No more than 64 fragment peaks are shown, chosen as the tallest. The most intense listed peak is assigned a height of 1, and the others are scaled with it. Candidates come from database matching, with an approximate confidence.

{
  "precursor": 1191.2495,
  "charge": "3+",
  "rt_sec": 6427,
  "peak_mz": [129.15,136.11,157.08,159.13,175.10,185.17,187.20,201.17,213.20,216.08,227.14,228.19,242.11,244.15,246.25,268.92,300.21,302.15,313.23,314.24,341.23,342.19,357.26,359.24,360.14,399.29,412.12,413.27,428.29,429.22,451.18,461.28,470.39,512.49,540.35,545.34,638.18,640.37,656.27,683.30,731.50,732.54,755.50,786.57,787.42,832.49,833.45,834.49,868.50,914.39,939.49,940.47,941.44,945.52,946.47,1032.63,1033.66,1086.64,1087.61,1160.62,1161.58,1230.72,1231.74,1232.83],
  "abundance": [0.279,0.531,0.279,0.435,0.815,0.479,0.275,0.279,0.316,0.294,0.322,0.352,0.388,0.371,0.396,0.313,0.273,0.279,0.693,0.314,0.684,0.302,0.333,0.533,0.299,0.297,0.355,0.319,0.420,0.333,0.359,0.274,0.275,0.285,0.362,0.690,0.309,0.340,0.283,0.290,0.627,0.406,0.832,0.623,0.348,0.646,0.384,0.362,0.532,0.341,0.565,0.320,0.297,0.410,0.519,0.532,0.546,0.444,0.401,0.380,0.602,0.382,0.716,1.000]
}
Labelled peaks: 175.10 y1; 246.25 y2; 359.24 y3; 545.34 y5; 731.50 y6; 832.49 y7; 945.52 y8; 1032.63 y9; 1160.62 y10; 1231.74 y11; 428.29 b4; 640.37 b6; 755.50 b7; 868.50 b8; 939.49 b9; 470.39 b9^2; 1086.64 b10; 157.08 y1-H2O; 228.19 y2-H2O; 341.23 y3-H2O; 461.28 b9-H2O^2; 244.15 a3; 136.11 immonium Y; 833.45 y7+i; 940.47 b9+i
Possible identities:
1. ASLRPDDIAFTFTDYDGDPSGVAQSLTWSVLAR (prob. 99%)
Chemical formula: C159H239N41O53; Precursor error: -0.0 ppm; Explained intensity: 45%; Backbone bonds with an ion: 16 of 32; Protein match: Acyl-CoA synthase (fadD28, Q2M5K3); Location: 6-38; Protein's organism: Mycolicibacterium smegmatis

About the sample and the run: Sample: Mycolicibacterium smegmatis. Recorded for this sample: material: whole cells; medium: Middlebrook 7H9; time: mid-exponential phase (OD600 0.8); genotype: wild type. Enzyme used for proteolysis: trypsin. These spectra were measured on Orbitrap Fusion. Fragments were measured at unit resolution, so match them within 0.5 m/z.